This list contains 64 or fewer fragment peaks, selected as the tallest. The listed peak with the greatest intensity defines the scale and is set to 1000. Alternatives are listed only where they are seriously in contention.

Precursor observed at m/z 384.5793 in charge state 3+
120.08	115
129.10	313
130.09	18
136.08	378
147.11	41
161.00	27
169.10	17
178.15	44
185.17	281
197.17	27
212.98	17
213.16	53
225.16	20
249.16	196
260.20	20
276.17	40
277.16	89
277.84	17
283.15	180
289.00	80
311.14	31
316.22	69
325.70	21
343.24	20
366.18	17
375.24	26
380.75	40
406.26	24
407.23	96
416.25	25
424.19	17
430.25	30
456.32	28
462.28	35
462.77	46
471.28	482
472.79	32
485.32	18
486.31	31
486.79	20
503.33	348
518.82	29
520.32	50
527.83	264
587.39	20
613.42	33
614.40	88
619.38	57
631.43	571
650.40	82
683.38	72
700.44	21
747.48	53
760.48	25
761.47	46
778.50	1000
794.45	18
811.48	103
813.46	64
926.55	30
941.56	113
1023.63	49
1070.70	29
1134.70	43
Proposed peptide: KLVKYLM(+15.99)LK, tentative; alternatively KLVKYLM(+15.99)IK, tentative
Measured neutral mass: 1150.716 Da
Explained peaks, assuming the first: 129.10 = y1-H2O+, 130.09 = y1-NH3+, 136.08 = immonium Y, 147.11 = y1+, 225.16 = b2-NH3+, 260.20 = y2+, 343.24 = y3-CH4SO+, 407.23 = y3+, 456.32 = y4-CH4SO+, 520.32 = y4+, 614.40 = b5-H2O+, 619.38 = y5-CH4SO+, 683.38 = y5+, 747.48 = y6-CH4SO+, 794.45 = y6-NH3+, 811.48 = y6+, 1023.63 = y8+
Probably mixed in: VLYFKLRSK (3+, m/z 385.24): 213.16 = b2+, 503.33 = y4+, 631.43 = y5+, 778.50 = y6+, 941.56 = y7+

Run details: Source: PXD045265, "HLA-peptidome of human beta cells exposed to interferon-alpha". Sample from Homo sapiens. Immunopeptidomics of the human ECN90 beta-cell line, resting or exposed to interferon-alpha, to see how the cytokine changes the HLA class I peptide repertoire. Only interferon-alpha-treated runs are present in this subset, with biological replicates split into odd and even HPLC fractions. The spectra come from peptides that were not subjected to protease digestion. Mass spectrometer used: Q Exactive HF.